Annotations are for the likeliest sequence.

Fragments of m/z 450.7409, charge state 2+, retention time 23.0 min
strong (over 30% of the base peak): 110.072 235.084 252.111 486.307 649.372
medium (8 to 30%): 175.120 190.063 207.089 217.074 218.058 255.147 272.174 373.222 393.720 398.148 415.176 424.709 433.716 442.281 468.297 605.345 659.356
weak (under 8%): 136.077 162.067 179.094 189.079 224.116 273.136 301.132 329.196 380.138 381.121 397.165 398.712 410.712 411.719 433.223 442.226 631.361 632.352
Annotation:
649.372,y5
235.084,b2-NH3
486.307,y4
252.111,b2
110.072,imm(H)
255.147,y2-NH3
468.297,y4-H2O
272.174,y2
373.222,y3
175.120,y1
393.720,y6(2+)
415.176,b3
398.148,b3-NH3
442.226,parent-NH3(2+)
273.136,HY-CO internal
301.132,HY internal
631.361,y5-H2O
224.116,a2
136.077,imm(Y)
397.165,b3-H2O
Top hit: NHYLTPR (almost certain)
PTMs: none | Calculated monoisotopic mass: 899.4613 Da | Neutral mass: 899.467 Da

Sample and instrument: The sample comes from Homo sapiens. Dissociation method: HCD.